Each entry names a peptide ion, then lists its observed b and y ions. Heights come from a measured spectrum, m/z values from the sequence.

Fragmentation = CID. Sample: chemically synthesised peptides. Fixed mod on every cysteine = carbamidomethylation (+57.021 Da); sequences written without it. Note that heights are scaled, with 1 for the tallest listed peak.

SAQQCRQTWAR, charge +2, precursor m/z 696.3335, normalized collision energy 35
246.16 <0.130> (y2); 287.14 <0.090> (b3); 331.17 <0.020> (y5^2); 409.23 <0.070> (y6^2); 415.19 <0.190> (b4);
430.20 <0.040> (b7^2); 432.24 <0.350> (y3); 480.72 <0.100> (b8^2); 489.24 <0.090> (y7^2); 533.28 <0.380> (y4);
553.27 <0.100> (y8^2); 573.76 <0.180> (b9^2); 575.22 <0.110> (b5); 609.28 <0.130> (b10^2); 617.30 <0.250> (y9^2);
652.82 <0.160> (y10^2); 661.34 <0.640> (y5); 731.33 <0.310> (b6); 817.44 <0.050> (y6); 859.38 <0.190> (b7);
960.43 <1.000> (b8); 977.47 <0.050> (y7); 1105.53 <0.030> (y8); 1146.51 <0.230> (b9); 1217.55 <0.830> (b10)

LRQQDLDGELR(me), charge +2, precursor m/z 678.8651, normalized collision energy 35
270.19 <0.040> (b2); 302.22 <0.590> (y2); 358.70 <0.010> (y6^2); 377.71 <0.010> (b6^2); 398.25 <0.030> (b3);
431.26 <0.030> (y3); 488.28 <0.780> (y4); 526.31 <0.040> (b4); 528.26 <0.020> (b9^2); 544.27 <0.050> (y9^2);
584.80 <0.030> (b10^2); 603.31 <0.150> (y5); 622.32 <0.070> (y10^2); 641.34 <0.650> (b5); 716.39 <0.540> (y6);
754.42 <0.050> (b6); 831.42 <0.080> (y7); 869.45 <1.000> (b7); 926.47 <0.040> (b8); 959.48 <0.050> (y8);
1055.51 <0.740> (b9); 1087.54 <0.100> (y9); 1168.60 <0.180> (b10)

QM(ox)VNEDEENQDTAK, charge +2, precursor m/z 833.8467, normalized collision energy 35
276.10 <0.040> (b2); 319.20 <0.160> (y3); 375.17 <0.030> (b3); 434.22 <0.230> (y4); 489.21 <0.020> (b4);
562.28 <0.160> (y5); 618.26 <0.050> (b5); 646.77 <0.110> (y11^2); 676.33 <0.570> (y6); 696.30 <0.090> (y12^2);
733.28 <0.070> (b6); 769.82 <0.050> (y13^2); 805.37 <0.510> (y7); 862.32 <0.040> (b7); 934.41 <0.610> (y8);
991.37 <0.050> (b8); 1049.44 <1.000> (y9); 1105.41 <0.020> (b9); 1178.48 <0.340> (y10); 1233.47 <0.030> (b10);
1292.52 <0.430> (y11); 1348.50 <0.060> (b11); 1391.59 <0.270> (y12); 1449.54 <0.020> (b12); 1520.58 <0.040> (b13)

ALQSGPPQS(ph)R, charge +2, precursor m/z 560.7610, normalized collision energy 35
175.12 <0.050> (y1); 185.13 <0.060> (b2); 313.19 <0.170> (b3); 332.64 <0.040> (y5^2); 342.12 <0.060> (y2);
361.16 <0.030> (y6^2); 400.22 <0.180> (b4); 404.67 <0.010> (y7^2); 457.24 <0.360> (b5); 468.70 <0.550> (y8^2);
470.18 <0.040> (y3); 525.24 <0.060> (y9^2); 554.29 <0.050> (b6); 567.23 <0.080> (y4); 651.35 <0.020> (b7);
664.28 <1.000> (y5); 721.30 <0.370> (y6); 779.40 <0.040> (b8); 808.33 <0.520> (y7); 936.39 <0.020> (y8);
946.40 <0.030> (b9)

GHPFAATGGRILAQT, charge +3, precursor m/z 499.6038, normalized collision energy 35
195.09 <0.140> (b2); 248.12 <0.020> (y2); 319.16 <0.120> (y3); 341.67 <0.010> (b7^2); 408.24 <0.010> (y8^2);
476.74 <0.020> (b10^2); 494.28 <0.630> (y10^2); 533.28 <0.070> (b11^2); 581.28 <0.020> (b6); 589.83 <1.000> (b12^2);
625.34 <0.280> (b13^2); 651.86 <0.020> (y13^2); 689.37 <0.340> (b14^2)

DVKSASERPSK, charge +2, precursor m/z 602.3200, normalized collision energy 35
215.10 <0.020> (b2); 234.14 <0.020> (y2); 331.20 <0.100> (y3); 343.20 <0.040> (b3); 359.17 <0.030> (b7^2);
387.71 <0.020> (y7^2); 430.23 <0.100> (b4); 431.22 <0.110> (y8^2); 437.22 <0.020> (b8^2); 485.75 <0.030> (b9^2);
487.30 <0.190> (y4); 495.27 <0.860> (y9^2); 501.27 <0.110> (b5); 529.27 <0.100> (b10^2); 544.81 <1.000> (y10^2);
588.30 <0.110> (b6); 616.34 <0.070> (y5); 703.37 <0.250> (y6); 717.34 <0.090> (b7); 774.41 <0.310> (y7);
861.44 <0.860> (y8); 873.44 <0.140> (b8); 970.50 <0.010> (b9); 989.54 <0.090> (y9); 1057.53 <0.040> (b10)

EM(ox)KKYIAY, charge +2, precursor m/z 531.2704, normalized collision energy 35
182.08 <0.600> (y1); 253.12 <0.933> (y2); 277.09 <0.200> (b2); 348.67 <0.067> (b5^2); 366.20 <0.067> (y3);
393.23 <0.067> (y6^2); 405.18 <0.067> (b3); 440.73 <0.733> (b7^2); 466.75 <1.000> (y7^2); 657.36 <0.333> (y5);
785.46 <0.400> (y6); 809.42 <0.400> (b6); 880.46 <0.200> (b7)

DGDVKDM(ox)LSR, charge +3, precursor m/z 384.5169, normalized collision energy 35
173.06 <0.110> (b2); 175.12 <0.020> (y1); 262.15 <0.130> (y2); 288.08 <0.170> (b3); 319.15 <0.060> (y5^2);
375.24 <0.210> (y3); 383.20 <0.030> (y6^2); 432.73 <1.000> (y7^2); 445.70 <0.030> (b8^2); 490.25 <0.530> (y8^2);
518.76 <0.150> (y9^2); 522.27 <0.010> (y4); 637.30 <0.050> (y5)

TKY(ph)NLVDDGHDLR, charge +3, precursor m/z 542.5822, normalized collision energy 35
175.12 <0.050> (y1); 230.15 <0.030> (b2); 270.65 <0.110> (y4^2); 288.20 <0.700> (y2); 299.16 <0.190> (y5^2);
350.66 <0.030> (b5^2); 356.67 <0.300> (y6^2); 400.19 <0.050> (b6^2); 403.23 <0.090> (y3); 414.19 <0.200> (y7^2);
457.70 <0.080> (b7^2); 463.72 <0.080> (y8^2); 473.18 <0.040> (b3); 515.22 <0.080> (b8^2); 520.26 <0.090> (y9^2);
577.28 <0.030> (y10^2); 587.22 <0.020> (b4); 597.31 <0.090> (y5); 612.26 <0.080> (b10^2); 669.77 <1.000> (b11^2);
698.80 <0.160> (y11^2); 700.31 <0.180> (b5); 712.34 <0.120> (y6); 726.31 <0.020> (b12^2); 799.38 <0.080> (b6);
827.36 <0.340> (y7); 914.40 <0.110> (b7); 926.43 <0.030> (y8); 1029.43 <0.060> (b8); 1086.45 <0.010> (b9)

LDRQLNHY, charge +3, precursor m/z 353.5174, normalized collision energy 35
182.08 <0.040> (y1); 229.12 <0.030> (b2); 257.14 <0.020> (b4^2); 273.64 <0.020> (y4^2); 313.68 <0.020> (b5^2);
415.72 <0.150> (y6^2); 433.18 <0.090> (y3); 439.24 <0.130> (b7^2); 473.23 <1.000> (y7^2); 513.28 <0.020> (b4);
546.27 <0.030> (y4)